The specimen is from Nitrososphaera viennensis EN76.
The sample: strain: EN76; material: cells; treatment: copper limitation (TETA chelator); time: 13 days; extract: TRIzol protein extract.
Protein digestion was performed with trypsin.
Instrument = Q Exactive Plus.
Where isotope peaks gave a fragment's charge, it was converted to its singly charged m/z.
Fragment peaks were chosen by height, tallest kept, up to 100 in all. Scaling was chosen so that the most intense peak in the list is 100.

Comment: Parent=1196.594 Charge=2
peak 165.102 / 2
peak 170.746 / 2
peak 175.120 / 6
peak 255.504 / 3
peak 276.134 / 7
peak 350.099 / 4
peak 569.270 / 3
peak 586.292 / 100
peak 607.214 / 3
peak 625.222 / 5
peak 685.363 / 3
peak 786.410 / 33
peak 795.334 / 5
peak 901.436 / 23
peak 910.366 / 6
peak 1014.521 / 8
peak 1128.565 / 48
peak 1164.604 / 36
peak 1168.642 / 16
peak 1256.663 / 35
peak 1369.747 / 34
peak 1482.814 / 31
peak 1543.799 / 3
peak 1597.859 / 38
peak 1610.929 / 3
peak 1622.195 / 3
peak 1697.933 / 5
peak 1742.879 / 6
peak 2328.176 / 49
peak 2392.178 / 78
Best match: FQSM(ox)DAVDILKNIDTVPENAR (secure, 99%)
Chemical formula: C102H166N28O36S
Matched intensity: 78%
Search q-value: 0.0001
Precursor neutral mass: 2391.173 Da
What each peak is: [(175.120, "y1"), (276.134, "b2"), (350.099, "int(SM(ox)D)"), (569.270, "y5-NH3"), (586.292, "y5"), (607.214, "b5-H2O"), (625.222, "b5"), (685.363, "y6"), (786.410, "y7"), (795.334, "b7"), (901.436, "y8"), (910.366, "b8"), (1014.521, "y9"), (1128.565, "y10"), (1256.663, "y11"), (1369.747, "y12"), (1482.814, "y13"), (1597.859, "y14"), (2392.178, "precursor")]